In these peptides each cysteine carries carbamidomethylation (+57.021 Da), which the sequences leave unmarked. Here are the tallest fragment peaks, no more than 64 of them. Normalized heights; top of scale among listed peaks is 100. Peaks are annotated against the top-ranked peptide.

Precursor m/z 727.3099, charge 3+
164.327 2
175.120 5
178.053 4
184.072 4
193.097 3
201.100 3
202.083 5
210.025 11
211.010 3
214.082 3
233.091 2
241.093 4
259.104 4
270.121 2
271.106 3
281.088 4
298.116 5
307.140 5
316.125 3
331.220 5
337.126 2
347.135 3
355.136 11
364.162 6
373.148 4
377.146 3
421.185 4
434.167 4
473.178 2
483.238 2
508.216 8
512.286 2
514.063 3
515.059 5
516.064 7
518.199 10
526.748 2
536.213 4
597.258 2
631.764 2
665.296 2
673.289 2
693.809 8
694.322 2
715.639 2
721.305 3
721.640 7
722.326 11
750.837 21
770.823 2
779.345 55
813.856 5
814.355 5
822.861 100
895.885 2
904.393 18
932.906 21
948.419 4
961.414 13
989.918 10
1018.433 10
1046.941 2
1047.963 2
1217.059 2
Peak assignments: 822.861 = y19²⁺, 779.345 = y18²⁺, 750.837 = y17²⁺, 932.906 = y21²⁺, 904.393 = y20²⁺, 961.414 = y22²⁺, 355.136 = b6-H2O, 722.326 = y16²⁺, 1018.433 = y24²⁺, 518.199 = b7-H2O, 989.918 = y23²⁺, 693.809 = y15²⁺, 508.216 = a7, 721.640 = precursor-NH3³⁺, 298.116 = b5-H2O, 814.355 = y19-NH3²⁺, 202.083 = b3, 331.220 = y2, 813.856 = y19-H2O²⁺, 175.120 = y1, 536.213 = b7, 241.093 = b4-H2O, 373.148 = b6, 259.104 = b4, 948.419 = y10-NH3, 184.072 = b3-H2O, 721.305 = precursor-H2O³⁺, 316.125 = b5, 483.238 = y10²⁺, 895.885 = y20-NH3²⁺, 1046.941 = y25²⁺, 526.748 = y11²⁺, 665.296 = y14²⁺, 770.823 = y18-NH3²⁺
Ranking:
1) SGGGGGYSGGGGGGYSGGGGGGYERR (prob. 99%)
Mods: none; Molecular formula: C87H126N32O35; Precursor mass error: +0.7 ppm; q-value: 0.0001; From protein: Glycine-rich RNA-binding protein 8 (RBG8, Q03251); Taxon: Arabidopsis thaliana; Neutral mass: 2178.908 Da; Order not shown by the fragments: G13-Y15, G17-E24

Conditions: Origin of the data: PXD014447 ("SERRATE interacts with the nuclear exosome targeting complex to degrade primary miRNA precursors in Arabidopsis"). Organism of origin: Arabidopsis thaliana. Proteins were digested with trypsin. The data come from Q Exactive.